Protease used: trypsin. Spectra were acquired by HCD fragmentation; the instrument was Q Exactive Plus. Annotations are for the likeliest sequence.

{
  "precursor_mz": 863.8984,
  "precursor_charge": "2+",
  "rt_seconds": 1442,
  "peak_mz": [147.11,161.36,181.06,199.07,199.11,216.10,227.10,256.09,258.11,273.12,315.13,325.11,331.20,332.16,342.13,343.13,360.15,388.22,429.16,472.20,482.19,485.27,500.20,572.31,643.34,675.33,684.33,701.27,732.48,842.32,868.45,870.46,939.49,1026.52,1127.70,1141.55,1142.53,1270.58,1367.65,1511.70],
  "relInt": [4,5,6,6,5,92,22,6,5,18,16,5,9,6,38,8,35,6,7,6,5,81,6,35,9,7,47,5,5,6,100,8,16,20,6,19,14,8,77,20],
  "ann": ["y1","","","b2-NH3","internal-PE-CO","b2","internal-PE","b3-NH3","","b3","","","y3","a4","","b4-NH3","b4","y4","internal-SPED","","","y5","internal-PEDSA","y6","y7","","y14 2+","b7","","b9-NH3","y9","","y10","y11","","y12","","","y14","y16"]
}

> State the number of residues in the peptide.
Residues: 18.

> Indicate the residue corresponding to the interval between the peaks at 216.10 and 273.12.
A residue mass of 57.02, that of glycine (G), matches the observed gap of 57.02.

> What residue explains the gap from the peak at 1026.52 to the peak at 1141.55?
The observed gap, 115.03, agrees with the residue mass of aspartate (D), 115.03.

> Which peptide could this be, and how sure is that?
SQGSPEDSAPQASPGPSK (confidence 99%)

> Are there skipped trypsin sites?
No site was missed.